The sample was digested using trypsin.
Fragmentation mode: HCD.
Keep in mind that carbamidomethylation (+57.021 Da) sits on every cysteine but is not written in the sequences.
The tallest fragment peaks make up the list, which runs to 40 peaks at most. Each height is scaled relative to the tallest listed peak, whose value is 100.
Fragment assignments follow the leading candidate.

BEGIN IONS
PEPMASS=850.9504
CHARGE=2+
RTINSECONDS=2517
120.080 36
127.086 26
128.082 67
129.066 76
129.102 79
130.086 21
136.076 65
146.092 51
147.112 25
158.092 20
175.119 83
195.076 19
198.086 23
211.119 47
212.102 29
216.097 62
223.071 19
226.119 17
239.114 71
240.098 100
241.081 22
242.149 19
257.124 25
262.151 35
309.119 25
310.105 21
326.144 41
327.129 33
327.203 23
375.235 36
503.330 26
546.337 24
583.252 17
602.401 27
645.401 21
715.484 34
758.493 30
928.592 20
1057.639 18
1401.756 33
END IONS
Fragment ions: nothing assigned
Candidates: no confident match